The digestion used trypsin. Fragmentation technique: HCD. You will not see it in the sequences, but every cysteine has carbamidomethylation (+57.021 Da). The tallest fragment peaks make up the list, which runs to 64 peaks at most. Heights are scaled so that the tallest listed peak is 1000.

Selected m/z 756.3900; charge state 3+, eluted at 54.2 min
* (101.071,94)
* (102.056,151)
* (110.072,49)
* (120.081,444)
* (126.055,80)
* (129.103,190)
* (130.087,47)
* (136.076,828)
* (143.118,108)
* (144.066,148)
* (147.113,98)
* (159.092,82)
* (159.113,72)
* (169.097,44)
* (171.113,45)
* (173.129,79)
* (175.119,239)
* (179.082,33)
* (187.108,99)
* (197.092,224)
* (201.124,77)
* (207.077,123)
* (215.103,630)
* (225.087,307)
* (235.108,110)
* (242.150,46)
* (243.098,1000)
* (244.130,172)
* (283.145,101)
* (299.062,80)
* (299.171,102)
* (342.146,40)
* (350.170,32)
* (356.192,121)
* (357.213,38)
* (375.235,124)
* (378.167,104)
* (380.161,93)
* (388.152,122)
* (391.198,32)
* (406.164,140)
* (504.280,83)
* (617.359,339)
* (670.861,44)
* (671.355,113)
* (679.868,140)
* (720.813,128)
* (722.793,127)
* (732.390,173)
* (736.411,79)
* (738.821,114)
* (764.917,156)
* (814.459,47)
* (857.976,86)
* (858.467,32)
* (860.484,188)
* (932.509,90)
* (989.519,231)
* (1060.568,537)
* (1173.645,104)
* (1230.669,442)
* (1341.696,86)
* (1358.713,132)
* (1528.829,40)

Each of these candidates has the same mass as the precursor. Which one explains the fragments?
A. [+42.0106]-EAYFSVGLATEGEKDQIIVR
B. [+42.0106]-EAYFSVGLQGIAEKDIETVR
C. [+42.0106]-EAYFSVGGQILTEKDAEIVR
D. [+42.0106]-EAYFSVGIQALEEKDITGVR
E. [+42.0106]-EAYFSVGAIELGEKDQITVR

The peptide is [+42.0106]-EAYFSVGLQGIAEKDIETVR (B). Matched b and y fragment ions: 10 for A, 19 for B, 10 for C, 11 for D and 9 for E.

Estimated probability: 99%
Peak identities: 101.071 imm Q, 102.056 imm E, 120.081 imm F, 136.076 imm Y, 143.118 int(GL-CO), 144.066 a1+, 159.113 int(SV-CO), 169.097 int(SV-H2O), 171.113 int(GL), 173.129 int(TV-CO), 175.119 y1+, 187.108 int(SV), 201.124 int(TV), 215.103 a2+, 225.087 b2-H2O+, 235.108 int(AY), 242.150 int(LQ), 243.098 b2+, 244.130 y4-NH3++, 299.171 int(GLQ), 356.192 int(GLQG), 357.213 int(KDI), 375.235 y3+, 378.167 a3+, 388.152 b3-H2O+, 391.198 int(FSVG), 406.164 b3+, 504.280 y4+, 617.359 y5+, 670.861 y12-H2O++, 671.355 y12-NH3++, 679.868 y12++, 732.390 y6+, 736.411 y13++, 764.917 y14++, 814.459 y15++, 857.976 y16++, 860.484 y7+, 989.519 y8+, 1060.568 y9+, 1173.645 y10+, 1230.669 y11+, 1341.696 y12-NH3+, 1358.713 y12+, 1528.829 y14+